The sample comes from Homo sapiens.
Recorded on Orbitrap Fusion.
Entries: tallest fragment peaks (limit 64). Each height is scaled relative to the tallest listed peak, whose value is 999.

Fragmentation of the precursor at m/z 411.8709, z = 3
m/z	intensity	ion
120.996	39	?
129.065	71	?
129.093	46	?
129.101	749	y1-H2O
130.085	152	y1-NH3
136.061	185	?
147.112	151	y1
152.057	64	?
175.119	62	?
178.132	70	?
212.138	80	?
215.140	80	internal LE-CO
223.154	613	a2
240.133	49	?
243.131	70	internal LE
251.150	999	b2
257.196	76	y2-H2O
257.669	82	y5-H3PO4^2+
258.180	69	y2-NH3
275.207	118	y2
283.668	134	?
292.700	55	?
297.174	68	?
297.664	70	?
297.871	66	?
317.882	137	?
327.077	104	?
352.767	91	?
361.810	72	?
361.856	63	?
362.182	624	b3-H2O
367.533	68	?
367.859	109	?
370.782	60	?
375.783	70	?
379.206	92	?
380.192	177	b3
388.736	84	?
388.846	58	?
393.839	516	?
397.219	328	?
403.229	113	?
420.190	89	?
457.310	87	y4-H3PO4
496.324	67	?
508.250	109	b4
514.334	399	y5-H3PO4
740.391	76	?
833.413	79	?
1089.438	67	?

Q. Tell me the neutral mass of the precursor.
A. The neutral mass is 1232.591 Da, from (m/z − 1.00728) × 3.

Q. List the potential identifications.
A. HLEQNGS[+79.9663]LKK (confidence 99%)

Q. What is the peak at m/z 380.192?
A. m/z 380.192 is identified as b3, representing the first 3 residues (HLE), charge 1+.

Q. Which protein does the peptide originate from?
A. E3 ubiquitin-protein ligase RNF169 (RNF169, Q8NCN4), residues 630 to 639.

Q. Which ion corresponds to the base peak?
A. What appears at m/z 251.150 is b2, namely the first 2 residues (HL), charge 1+.

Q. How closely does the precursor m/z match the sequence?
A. Calculated m/z: 411.8711; error: -0.5 ppm.